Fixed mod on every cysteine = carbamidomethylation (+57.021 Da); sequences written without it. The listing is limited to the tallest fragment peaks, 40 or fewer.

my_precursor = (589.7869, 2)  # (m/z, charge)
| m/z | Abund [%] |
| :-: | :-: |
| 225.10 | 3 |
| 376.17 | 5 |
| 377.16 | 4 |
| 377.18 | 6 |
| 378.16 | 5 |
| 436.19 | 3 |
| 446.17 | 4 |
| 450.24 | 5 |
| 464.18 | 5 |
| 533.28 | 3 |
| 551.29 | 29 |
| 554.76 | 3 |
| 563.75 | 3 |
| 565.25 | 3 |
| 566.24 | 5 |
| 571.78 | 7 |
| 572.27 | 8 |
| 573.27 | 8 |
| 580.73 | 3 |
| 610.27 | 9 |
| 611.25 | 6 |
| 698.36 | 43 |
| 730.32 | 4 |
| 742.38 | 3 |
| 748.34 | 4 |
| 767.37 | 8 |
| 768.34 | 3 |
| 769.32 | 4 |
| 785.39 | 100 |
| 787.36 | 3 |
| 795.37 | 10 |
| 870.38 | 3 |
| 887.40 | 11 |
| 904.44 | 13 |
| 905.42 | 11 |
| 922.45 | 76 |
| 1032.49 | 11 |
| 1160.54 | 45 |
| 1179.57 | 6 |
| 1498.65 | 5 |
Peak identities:
785.39  y7
922.45  y8
698.36  y6
551.29  y5
904.44  y8-H2O
905.42  y8-NH3
1032.49  y9-H2O
610.27  b5-H2O
767.37  y7-H2O
611.25  b5-NH3
377.18  internal TGFA
464.18  b4-NH3
450.24  y4
376.17  b3-H2O
377.16  b3-NH3
769.32  b7-NH3
225.10  internal HS
768.34  b7-H2O
533.28  y5-H2O
Match: QQHSFTGFAR
Match probability: 99%
Mods: none; Theoretical neutral mass: 1177.5629 Da; Matched intensity: 70%; Bond coverage: 5 of 9; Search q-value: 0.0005

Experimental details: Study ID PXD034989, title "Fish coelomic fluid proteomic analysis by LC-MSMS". The proteins underwent trypsin digestion. The measurements were made on timsTOF Pro.